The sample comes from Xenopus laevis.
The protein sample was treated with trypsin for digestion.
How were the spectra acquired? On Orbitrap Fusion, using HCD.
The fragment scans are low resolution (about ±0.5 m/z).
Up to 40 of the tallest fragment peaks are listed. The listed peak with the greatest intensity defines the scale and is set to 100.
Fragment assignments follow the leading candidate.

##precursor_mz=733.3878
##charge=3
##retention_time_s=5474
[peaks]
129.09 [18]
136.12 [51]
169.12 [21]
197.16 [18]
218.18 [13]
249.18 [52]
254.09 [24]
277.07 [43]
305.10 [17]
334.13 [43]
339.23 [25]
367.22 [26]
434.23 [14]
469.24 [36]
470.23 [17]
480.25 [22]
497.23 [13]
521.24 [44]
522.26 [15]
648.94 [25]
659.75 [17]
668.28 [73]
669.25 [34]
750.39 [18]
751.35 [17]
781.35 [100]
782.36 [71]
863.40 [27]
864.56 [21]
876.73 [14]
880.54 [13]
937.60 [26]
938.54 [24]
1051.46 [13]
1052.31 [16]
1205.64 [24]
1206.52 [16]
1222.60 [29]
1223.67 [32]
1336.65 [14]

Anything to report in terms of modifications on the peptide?
No.

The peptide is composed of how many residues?
21 residues in total.

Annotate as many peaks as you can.
y2 218.18, y3 305.10, y4 434.23, y5 521.24, y6 668.28, y7 781.35, y8 880.54, y9 937.60, y10 1051.46, y12 1222.60, b2 277.07, b3 334.13, b4 497.23, b7 750.39, b8 863.40, y1-H2O 129.09, a2 249.18, y9++ or a4 469.24, b13++ or y13-NH3++ 659.75, imm(Y) 136.12, y5 13C 522.26, y6 13C 669.25

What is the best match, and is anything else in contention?
IYGYPVGIIGNNGVLFSESAK
P(correct): 99%
Other possibilities: -

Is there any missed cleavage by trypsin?
The peptide contains none.

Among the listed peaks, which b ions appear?
b2, b3, b4, b7 and b8.